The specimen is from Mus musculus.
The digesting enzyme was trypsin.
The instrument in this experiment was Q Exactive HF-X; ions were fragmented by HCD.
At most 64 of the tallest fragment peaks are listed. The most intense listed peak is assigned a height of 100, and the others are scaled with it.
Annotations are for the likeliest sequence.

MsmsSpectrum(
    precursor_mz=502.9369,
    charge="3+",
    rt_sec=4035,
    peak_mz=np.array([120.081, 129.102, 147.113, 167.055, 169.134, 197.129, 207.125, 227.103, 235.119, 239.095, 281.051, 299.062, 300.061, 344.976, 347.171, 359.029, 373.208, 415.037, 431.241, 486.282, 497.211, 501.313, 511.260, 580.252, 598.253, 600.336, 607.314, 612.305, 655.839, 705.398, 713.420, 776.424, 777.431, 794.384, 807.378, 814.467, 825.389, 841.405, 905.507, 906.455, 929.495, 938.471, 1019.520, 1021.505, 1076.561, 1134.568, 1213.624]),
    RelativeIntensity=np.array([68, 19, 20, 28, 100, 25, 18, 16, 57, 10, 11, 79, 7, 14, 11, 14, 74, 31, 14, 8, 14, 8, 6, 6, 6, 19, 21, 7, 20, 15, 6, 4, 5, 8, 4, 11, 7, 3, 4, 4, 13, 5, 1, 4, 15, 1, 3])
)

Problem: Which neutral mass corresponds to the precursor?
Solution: Taking the proton mass 1.00728 off the m/z and then multiplying by 3 gives 1505.789 Da.

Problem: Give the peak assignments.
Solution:
120.081,imm(F)
129.102,y1-H2O
147.113,y1
169.134,a2
197.129,b2
207.125,internal-PH-CO
227.103,internal-PE
235.119,internal-PH
347.171,b6^2+
373.208,y3
431.241,b4
497.211,internal-PHFD
511.260,b9^2+
600.336,y5
607.314,y10^2+
655.839,y11^2+
713.420,y6
794.384,b7
814.467,y7
929.495,y8
1021.505,b9
1076.561,y9
1213.624,y10

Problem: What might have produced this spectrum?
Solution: PVPHFDTINLPEK
Chance of being right: 0.99

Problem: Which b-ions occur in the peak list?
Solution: b2, b4, b6, b7 and b9.

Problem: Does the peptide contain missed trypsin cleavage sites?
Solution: Zero.

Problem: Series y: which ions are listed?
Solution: y1, y3, y5, y6, y7, y8, y9, y10 and y11.

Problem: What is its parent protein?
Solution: Targeting protein for Xklp2 (Tpx2, A2APB8), residues 569 to 581.